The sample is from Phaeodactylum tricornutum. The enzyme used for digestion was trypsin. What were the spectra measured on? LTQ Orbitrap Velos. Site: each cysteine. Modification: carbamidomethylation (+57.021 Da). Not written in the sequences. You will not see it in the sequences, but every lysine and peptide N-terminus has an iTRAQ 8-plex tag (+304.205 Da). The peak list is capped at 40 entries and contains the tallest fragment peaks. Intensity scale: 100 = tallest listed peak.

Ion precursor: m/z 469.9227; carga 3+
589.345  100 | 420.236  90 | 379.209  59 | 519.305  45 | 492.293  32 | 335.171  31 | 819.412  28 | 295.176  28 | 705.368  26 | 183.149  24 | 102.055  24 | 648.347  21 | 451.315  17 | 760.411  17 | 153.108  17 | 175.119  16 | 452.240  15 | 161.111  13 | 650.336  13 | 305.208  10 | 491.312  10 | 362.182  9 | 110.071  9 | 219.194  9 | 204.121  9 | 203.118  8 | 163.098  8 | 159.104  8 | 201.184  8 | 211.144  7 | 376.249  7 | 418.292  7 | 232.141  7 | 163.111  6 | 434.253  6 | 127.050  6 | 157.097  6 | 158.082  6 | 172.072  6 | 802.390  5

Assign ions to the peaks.
175.119 y_1+ +R, 232.141 y_2+ +G, 379.209 y_3+ +F, 492.293 y_4+ +I, 589.345 y_5+ +P, 295.176 y_5++, 760.411 y_7+ +GN, 420.236 b_1+ +D, 519.305 b_2+ +V, 648.347 b_3+ +E, 705.368 b_4+ +G, 819.412 b_5+ +N, 362.182 y_3-NH3+, 802.390 b_5-NH3+, 491.312 a_2+, 172.072 int. GN, 183.149 int. PI-CO, 211.144 int. PI, 102.055 Imm-E

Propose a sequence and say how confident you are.
DVEGNPIFGR [99%]

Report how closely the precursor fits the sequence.
Using the theoretical m/z of 469.9226, one obtains an error of +0.1 ppm.